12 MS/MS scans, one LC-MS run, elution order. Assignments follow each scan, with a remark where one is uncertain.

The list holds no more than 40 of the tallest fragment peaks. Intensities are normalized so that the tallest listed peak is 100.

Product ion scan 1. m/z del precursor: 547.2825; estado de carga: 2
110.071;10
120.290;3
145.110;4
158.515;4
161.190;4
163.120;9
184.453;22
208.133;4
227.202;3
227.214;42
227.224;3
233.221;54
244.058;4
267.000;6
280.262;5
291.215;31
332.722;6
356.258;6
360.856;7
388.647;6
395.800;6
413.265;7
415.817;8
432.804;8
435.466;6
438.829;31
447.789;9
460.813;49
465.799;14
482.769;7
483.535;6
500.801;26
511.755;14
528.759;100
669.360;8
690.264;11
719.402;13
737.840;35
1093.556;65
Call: (itraq4)-DDGEEIK(itraq4)
P(correct): 0.40
Competing matches: n/a
Marked peaks: [(145.110, "whole tag"), (291.215, "y1"), (690.264, "b5"), (719.402, "y5"), (1093.556, "parent")]

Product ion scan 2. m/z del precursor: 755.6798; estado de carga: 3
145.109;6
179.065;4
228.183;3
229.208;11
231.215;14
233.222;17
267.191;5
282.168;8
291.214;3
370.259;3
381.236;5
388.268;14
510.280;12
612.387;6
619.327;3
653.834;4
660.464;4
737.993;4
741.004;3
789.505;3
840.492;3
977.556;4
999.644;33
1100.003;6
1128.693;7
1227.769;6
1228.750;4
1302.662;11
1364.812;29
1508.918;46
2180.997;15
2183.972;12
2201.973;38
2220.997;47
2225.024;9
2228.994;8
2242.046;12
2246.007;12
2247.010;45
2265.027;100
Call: unknown
Part of the spectrum fits: (itraq4)-HVEPLEK(itraq4)PK(itraq4), charge 2, m/z 754.96; its peaks: y1 291.214, b2 381.236, y2 388.268, b3 510.280, y3 660.464, y4 789.505, y6 999.644, y7 1128.693

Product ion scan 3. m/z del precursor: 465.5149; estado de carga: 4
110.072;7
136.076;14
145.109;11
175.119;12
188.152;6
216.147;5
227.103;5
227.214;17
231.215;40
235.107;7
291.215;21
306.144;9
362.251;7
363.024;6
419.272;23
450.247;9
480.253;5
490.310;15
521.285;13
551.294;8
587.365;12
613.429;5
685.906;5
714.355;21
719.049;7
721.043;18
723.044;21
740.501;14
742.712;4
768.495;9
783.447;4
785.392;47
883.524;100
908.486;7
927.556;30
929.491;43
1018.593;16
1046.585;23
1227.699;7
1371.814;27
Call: not identified

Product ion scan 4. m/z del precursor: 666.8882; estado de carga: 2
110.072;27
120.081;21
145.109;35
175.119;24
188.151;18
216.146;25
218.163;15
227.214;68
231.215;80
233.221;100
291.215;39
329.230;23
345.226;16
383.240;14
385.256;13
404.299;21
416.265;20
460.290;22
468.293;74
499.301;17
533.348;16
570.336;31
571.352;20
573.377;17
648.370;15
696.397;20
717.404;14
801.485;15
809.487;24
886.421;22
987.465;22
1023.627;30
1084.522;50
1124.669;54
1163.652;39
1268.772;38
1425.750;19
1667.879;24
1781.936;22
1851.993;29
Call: (itraq4)-TTLLLDM(ox)PIR
P(correct): 0.75
Competing matches: n/a
Marked peaks: [(145.109, "whole tag"), (175.119, "y1"), (218.163, "a1"), (385.256, "y3"), (460.290, "b3"), (468.293, "y4-CH4SO"), (573.377, "b4"), (801.485, "b6"), (809.487, "y7-CH4SO"), (1023.627, "y9-CH4SO")]
Probably mixed in: (itraq4)-ALLEFDK(itraq4)QDDELK(itraq4), charge 3, m/z 666.04; its peaks: y1 291.215, b2 329.230, y2 404.299, y4 648.370, y7 1163.652, y9 1425.750, y11 1667.879

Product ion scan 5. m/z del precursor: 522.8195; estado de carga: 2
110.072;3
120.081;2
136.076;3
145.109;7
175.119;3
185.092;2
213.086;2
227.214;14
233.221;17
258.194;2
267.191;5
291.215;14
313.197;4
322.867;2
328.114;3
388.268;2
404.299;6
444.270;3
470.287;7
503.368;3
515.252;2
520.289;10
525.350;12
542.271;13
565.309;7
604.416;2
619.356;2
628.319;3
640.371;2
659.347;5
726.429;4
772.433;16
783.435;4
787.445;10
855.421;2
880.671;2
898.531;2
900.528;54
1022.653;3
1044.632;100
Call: (itraq4)-VGIEPGGK(itraq4)
P(correct): 0.30
Competing matches: (itraq4)-IK(itraq4)PGNDL (confidence 0.05)
The evidence is split between these peptides.
Marked peaks (best match): [(145.109, "whole tag"), (291.215, "y1"), (640.371, "b5"), (726.429, "y6-H2O"), (783.435, "y7-H2O"), (1044.632, "parent")]

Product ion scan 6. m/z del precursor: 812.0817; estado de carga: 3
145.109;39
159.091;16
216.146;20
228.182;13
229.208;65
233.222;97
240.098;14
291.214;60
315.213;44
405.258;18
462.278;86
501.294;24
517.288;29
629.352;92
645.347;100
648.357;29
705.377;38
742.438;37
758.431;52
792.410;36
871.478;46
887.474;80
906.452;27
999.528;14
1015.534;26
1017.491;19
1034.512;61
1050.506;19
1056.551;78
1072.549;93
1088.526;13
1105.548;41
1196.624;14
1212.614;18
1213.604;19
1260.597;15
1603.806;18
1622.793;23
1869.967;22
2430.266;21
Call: (itraq4)-M(ox)GAGIPLTDEDRYPWLGNLR
P(correct): 0.50
Competing matches: n/a
Marked peaks: [(145.109, "whole tag"), (159.091, "imm. W"), (645.347, "y10++"), (758.431, "y6"), (1260.597, "b11")]

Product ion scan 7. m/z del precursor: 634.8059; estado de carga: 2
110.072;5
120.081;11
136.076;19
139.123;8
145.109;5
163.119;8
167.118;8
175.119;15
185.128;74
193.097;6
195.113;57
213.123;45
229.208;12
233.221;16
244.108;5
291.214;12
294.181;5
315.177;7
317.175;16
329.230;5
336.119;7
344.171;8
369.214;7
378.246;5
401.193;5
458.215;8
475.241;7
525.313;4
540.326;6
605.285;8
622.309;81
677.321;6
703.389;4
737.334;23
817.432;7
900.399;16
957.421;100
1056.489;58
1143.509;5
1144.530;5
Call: (itraq4)-ALM(ox)INAC(cam)C(cam)R
P(correct): 0.45
Competing matches: n/a
Marked peaks: [(145.109, "whole tag"), (175.119, "y1"), (329.230, "b2"), (703.389, "b5")]

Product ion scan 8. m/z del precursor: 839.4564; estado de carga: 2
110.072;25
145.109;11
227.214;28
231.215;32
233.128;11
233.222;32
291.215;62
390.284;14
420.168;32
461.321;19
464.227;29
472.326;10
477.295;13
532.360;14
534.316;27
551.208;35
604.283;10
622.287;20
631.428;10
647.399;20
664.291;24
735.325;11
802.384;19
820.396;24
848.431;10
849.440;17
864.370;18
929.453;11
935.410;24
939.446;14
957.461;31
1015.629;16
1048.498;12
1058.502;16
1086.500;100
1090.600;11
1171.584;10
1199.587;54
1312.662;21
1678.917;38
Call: not identified
Part of the spectrum fits: (itraq4)-C(cam)DMIAEAIVAAVK(itraq4), charge 2, m/z 839.96; its peaks: y1 291.215, y2 390.284, b2 420.168, y3 461.321, y4 532.360, b3 551.208, y5 631.428, b4 664.291, b5 735.325, b6 864.370, b7 935.410, y9 1015.629, b8 1048.498

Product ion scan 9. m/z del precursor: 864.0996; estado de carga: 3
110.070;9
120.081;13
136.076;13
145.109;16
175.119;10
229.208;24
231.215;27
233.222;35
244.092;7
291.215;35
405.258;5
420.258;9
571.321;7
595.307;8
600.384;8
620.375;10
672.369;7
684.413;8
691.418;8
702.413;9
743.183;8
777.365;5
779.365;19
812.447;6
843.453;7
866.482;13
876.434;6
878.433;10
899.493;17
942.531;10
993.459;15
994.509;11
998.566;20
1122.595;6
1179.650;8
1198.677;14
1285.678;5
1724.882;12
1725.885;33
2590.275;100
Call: unassigned

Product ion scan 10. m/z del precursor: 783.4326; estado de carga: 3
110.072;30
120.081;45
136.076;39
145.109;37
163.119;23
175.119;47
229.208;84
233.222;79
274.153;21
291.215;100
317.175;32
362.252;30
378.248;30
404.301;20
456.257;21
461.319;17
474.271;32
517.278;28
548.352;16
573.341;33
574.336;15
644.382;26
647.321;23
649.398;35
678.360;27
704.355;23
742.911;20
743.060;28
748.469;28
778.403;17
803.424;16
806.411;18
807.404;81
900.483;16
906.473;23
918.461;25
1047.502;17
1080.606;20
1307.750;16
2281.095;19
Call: no reliable match

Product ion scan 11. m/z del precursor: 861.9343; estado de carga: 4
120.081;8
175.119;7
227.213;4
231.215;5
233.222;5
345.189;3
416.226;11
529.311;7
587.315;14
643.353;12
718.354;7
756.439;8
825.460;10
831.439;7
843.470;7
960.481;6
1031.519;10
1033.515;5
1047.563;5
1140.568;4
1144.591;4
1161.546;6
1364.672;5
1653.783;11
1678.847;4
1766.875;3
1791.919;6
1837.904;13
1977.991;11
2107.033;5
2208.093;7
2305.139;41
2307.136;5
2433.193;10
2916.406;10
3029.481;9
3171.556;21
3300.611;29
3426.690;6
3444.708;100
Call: no peptide assigned

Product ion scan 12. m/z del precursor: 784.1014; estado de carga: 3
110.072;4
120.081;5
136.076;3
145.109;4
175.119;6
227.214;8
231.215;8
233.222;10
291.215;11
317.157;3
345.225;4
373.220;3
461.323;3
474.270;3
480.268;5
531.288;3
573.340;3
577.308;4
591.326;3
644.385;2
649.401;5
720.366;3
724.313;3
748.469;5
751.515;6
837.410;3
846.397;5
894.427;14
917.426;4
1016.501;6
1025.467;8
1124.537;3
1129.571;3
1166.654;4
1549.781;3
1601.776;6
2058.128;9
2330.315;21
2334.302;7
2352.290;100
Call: no peptide assigned
Part of the spectrum fits: (itraq4)-TFNC(cam)GIGMVVIVAAEDADAVR, charge 3, m/z 784.74; its peaks: y1 175.119, y3 345.225, y5 531.288, b6 837.410, y8 846.397, b7 894.427, y10 1016.501, b8 1025.467, b9 1124.537

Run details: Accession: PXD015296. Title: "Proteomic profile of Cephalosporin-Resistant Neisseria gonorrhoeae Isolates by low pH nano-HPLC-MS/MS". Sample species: Neisseria gonorrhoeae. The study compares the whole-cell proteomes of three extended-spectrum cephalosporin-resistant Neisseria gonorrhoeae clinical isolates with the susceptible reference strain ATCC 49226 to explore resistance mechanisms. All four strains were labelled with iTRAQ 4plex, mixed, and fractionated by high-pH reversed-phase chromatography before low-pH nano-LC-MS/MS. Sample details: material: cells; medium: GC agar; time: 20 h growth; extract: whole-cell lysate, tryptic peptides; itraq channels: reference strain ATCC 49226 (114) and three cephalosporin-resistant clinical isolates (115, 116, 117). Peptides were produced with trypsin as the protease. Acquisition was done on Q Exactive.